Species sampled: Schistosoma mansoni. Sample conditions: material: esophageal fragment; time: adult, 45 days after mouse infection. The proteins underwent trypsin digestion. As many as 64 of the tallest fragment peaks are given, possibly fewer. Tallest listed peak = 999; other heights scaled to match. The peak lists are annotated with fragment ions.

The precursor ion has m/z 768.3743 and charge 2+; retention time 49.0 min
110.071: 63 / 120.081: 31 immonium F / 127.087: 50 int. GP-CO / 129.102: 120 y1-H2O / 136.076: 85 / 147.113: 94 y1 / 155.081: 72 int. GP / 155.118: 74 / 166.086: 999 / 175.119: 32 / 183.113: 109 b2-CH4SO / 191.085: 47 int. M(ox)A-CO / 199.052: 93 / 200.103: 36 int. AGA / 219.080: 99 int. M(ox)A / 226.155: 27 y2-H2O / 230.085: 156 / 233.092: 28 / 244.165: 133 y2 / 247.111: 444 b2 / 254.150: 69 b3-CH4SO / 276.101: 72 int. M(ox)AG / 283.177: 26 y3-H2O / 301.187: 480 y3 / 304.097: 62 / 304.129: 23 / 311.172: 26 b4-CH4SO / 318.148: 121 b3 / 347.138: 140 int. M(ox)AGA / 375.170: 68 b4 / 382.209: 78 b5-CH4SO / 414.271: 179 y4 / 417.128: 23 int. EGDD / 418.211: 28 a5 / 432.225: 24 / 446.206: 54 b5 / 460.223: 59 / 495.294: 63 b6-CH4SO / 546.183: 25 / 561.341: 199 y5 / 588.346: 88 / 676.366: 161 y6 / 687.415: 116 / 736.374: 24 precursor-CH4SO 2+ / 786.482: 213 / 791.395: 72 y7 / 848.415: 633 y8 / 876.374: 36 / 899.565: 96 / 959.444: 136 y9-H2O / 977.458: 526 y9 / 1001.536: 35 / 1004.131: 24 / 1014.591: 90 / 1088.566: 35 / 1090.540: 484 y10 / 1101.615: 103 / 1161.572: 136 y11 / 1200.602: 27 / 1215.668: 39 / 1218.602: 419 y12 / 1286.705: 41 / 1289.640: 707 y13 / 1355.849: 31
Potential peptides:
- VM(ox)AGALEGDDFIGPK (99%)
Mods: oxidation on M2
Precursor mass error: +0.2 ppm
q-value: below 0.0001
Organism: Schistosoma mansoni
Precursor neutral mass: 1534.734 Da